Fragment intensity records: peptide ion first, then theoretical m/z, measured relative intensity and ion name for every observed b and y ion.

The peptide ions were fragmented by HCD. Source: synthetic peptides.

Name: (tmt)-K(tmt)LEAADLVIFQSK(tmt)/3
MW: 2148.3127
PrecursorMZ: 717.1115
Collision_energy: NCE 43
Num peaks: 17
294.218 2 b(1)++
350.760 2 b(2)++
376.276 8 y(1)
415.281 10 b(3)++
450.800 5 b(4)++
463.308 16 y(2)
486.318 4 b(5)++
543.832 100 b(6)++
587.428 2 b(1)
591.366 9 y(3)
600.374 18 b(7)++
649.908 5 b(8)++
738.435 9 y(4)
829.555 2 b(3)
851.519 4 y(5)
1086.656 6 b(6)
1199.740 2 b(7)

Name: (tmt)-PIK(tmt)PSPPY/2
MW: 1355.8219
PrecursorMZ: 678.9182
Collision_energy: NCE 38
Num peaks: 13
279.134 39 y(2)
376.187 100 y(3)
440.307 19 b(2)
447.812 4 b(4)++
463.219 2 y(4)
491.328 82 b(5)++
539.855 8 b(6)++
560.271 4 y(5)
588.381 3 b(7)++
797.565 26 b(3)
894.618 2 b(4)
917.529 9 y(6)
981.650 24 b(5)

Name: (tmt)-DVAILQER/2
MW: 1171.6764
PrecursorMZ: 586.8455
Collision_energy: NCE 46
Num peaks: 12
175.119 49 y(1)
304.162 8 y(2)
345.197 47 b(1)
432.220 5 y(3)
444.266 43 b(2)
515.303 100 b(3)
545.304 6 y(4)
628.387 40 b(4)
658.388 3 y(5)
729.425 6 y(6)
741.471 6 b(5)
828.494 16 y(7)

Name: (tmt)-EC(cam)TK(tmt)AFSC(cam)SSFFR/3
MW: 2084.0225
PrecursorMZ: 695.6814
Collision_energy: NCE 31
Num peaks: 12
175.119 100 y(1)
359.213 33 b(1)
489.278 33 b(4)++
524.797 67 b(5)++
598.331 67 b(6)++
641.847 33 b(7)++
765.378 33 b(9)++
808.894 100 b(10)++
863.916 67 y(12)++
882.428 100 b(11)++
890.383 33 y(7)
955.963 67 b(12)++

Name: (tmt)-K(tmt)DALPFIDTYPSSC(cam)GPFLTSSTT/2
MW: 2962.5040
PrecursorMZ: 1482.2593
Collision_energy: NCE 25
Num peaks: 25
587.428 9 b(1)
609.309 4 y(6)
702.455 34 b(2)
773.492 11 b(3)
853.430 20 y(8)
886.576 88 b(4)
910.452 22 y(9)
1027.537 6 b(14)++
1056.048 6 b(15)++
1070.482 14 y(10)
1130.697 13 b(6)
1157.514 14 y(11)
1178.108 26 b(17)++
1234.650 70 b(18)++
1243.781 26 b(7)
1285.174 46 b(19)++
1328.690 15 b(20)++
1341.599 100 y(13)
1358.808 49 b(8)
1372.206 10 b(21)++
1422.730 24 b(22)++
1459.856 12 b(9)
1504.662 8 y(14)
1605.710 14 y(15)
1622.919 54 b(10)

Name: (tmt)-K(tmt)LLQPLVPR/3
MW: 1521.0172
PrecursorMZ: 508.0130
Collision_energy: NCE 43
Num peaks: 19
175.119 43 y(1)
272.172 28 y(2)
291.192 2 y(5)++
294.218 29 b(1)++
350.760 41 b(2)++
371.240 6 y(3)
407.302 45 b(3)++
471.331 100 b(4)++
484.324 11 y(4)
519.857 11 b(5)++
576.399 19 b(6)++
581.377 58 y(5)
587.428 10 b(1)
700.512 9 b(2)
709.436 16 y(6)
813.596 7 b(3)
822.520 20 y(7)
935.604 16 y(8)
941.655 13 b(4)

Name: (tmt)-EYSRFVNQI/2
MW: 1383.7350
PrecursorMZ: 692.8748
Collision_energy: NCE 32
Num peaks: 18
132.102 2 y(1)
260.160 14 y(2)
359.213 43 b(1)
374.203 15 y(3)
383.208 26 b(4)++
456.742 12 b(5)++
506.277 13 b(6)++
522.276 16 b(2)
563.298 42 b(7)++
609.308 8 b(3)
620.340 3 y(5)
627.327 100 b(8)++
765.409 5 b(4)
776.441 5 y(6)
863.473 12 y(7)
1011.546 7 b(6)
1026.537 30 y(8)
1125.589 6 b(7)

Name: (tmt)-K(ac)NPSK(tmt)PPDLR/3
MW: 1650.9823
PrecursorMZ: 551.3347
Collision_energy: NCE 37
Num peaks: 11
175.119 13 y(1)
288.203 100 y(2)
400.276 11 b(1)
514.319 16 b(2)
528.334 16 b(5)++
569.843 2 y(8)++
597.336 5 y(5)
626.864 2 y(9)++
682.901 46 b(8)++
698.403 7 b(4)
739.443 2 b(9)++

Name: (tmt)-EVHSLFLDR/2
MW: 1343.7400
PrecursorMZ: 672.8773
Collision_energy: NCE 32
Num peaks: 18
175.119 100 y(1)
341.690 28 b(4)++
359.213 56 b(1)
398.232 22 b(5)++
458.281 39 b(2)
471.766 22 b(6)++
550.298 11 y(4)
585.821 11 b(8)++
595.340 33 b(3)
663.382 22 y(5)
682.372 28 b(4)
750.414 28 y(6)
795.456 28 b(5)
887.473 44 y(7)
942.525 22 b(6)
986.542 50 y(8)
1055.609 11 b(7)
1170.636 72 b(8)

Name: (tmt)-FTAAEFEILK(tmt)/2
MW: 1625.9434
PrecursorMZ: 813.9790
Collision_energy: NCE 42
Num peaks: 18
376.276 100 y(1)
377.239 73 b(1)
478.286 70 b(2)
489.360 64 y(2)
549.323 71 b(3)
602.444 36 y(3)
620.361 62 b(4)
731.486 17 y(4)
749.403 94 b(5)
878.555 20 y(5)
896.472 40 b(6)
1007.597 9 y(6)
1025.514 76 b(7)
1078.635 8 y(7)
1138.598 18 b(8)
1149.672 6 y(8)
1250.719 6 y(9)
1251.682 8 b(9)

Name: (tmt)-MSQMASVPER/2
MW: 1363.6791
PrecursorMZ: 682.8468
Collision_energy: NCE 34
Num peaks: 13
175.119 100 y(1)
361.211 43 b(1)
401.214 43 y(3)
448.243 14 b(2)
576.301 29 b(3)
658.352 14 y(6)
707.342 29 b(4)
778.379 29 b(5)
789.392 14 y(7)
865.411 57 b(6)
964.479 57 b(7)
1004.483 57 y(9)
1190.575 29 b(9)